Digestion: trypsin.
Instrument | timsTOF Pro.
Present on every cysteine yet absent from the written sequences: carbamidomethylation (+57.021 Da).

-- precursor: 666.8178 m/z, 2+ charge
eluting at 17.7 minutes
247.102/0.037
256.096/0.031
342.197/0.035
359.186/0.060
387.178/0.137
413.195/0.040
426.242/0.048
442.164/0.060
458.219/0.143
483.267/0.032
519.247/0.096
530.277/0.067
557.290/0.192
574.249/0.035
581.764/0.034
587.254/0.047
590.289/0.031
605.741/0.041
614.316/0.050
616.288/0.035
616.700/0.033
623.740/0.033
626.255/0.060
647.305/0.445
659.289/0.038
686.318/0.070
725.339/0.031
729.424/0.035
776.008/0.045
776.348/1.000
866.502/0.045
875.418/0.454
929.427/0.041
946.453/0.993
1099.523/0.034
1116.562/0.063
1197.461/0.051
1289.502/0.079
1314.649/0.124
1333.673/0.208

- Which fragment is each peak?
  m/z 256.096: b3-H2O
m/z 387.178: b4
m/z 458.219: b5
m/z 519.247: y5
m/z 530.277: y11^2
m/z 557.290: b6
m/z 590.289: y6
m/z 647.305: y7
m/z 686.318: b7
m/z 725.339: b8-H2O
m/z 776.348: y8
m/z 875.418: y9
m/z 929.427: y10-NH3
m/z 946.453: y10
m/z 1099.523: y12-NH3
m/z 1116.562: y12

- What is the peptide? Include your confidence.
  DTGIAVEGASDAAR
ID confidence: 0.99

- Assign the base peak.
  The ion at m/z 776.348 is y8, corresponding to the last 8 residues (EGASDAAR), charge 1+.